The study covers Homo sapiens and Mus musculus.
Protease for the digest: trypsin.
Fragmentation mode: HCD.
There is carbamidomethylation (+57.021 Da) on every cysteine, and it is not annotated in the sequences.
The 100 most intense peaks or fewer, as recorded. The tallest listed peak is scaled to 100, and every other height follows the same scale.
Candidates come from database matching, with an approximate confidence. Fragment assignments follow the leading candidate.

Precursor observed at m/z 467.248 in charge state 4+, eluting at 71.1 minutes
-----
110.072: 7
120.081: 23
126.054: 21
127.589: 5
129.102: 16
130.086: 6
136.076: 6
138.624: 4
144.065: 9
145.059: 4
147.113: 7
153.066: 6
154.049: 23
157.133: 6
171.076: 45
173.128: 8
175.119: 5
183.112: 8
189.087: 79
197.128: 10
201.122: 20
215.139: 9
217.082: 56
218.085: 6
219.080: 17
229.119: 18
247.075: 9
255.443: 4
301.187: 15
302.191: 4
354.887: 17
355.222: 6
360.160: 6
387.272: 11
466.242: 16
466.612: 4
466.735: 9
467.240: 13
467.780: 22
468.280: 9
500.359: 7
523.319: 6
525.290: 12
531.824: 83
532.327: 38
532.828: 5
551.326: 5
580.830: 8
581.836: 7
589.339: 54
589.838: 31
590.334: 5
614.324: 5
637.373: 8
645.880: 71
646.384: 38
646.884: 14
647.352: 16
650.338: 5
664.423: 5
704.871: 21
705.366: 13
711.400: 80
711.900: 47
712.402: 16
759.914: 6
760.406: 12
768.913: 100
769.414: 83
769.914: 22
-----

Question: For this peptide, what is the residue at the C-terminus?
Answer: The residue is lysine (K).

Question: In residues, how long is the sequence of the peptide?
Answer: Length: 15 residues.

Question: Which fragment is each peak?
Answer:
- Imm-F, 120.081
- y(1)-H2O, 129.102
- y(1)-NH3, 130.086
- y(1), 147.113
- a(2), 189.087
- internal-LD-CO, 201.122
- b(2), 217.082
- b(2) iso1, 218.085
- internal-DM-CO, 219.080
- internal-LD, 229.119
- internal-DM, 247.075
- y(8) 3+, 354.887
- y(8) 3+ iso1, 355.222
- internal-LDM, 360.160
- y(8) 2+, 531.824
- y(8) 2+ iso1, 532.327
- y(8) 2+ iso2, 532.828
- y(4), 551.326
- y(9)-NH3 2+, 580.830
- y(9) 2+, 589.339
- y(9) 2+ iso1, 589.838
- y(10)-NH3 2+, 637.373
- y(10) 2+, 645.880
- y(10) 2+ iso1, 646.384
- y(10) 2+ iso2, 646.884
- y(11) 2+, 711.400
- y(11) 2+ iso1, 711.900
- y(11) 2+ iso2, 712.402
- y(12)-H2O 2+, 759.914
- y(12)-NH3 2+, 760.406
- y(12) 2+, 768.913
- y(12) 2+ iso1, 769.414
- y(12) 2+ iso2, 769.914

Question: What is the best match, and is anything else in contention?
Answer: SELDMLDIREIFRTK, firm

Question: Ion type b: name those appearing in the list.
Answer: b2.

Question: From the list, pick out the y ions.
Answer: y1, y4, y8, y9, y10, y11 and y12.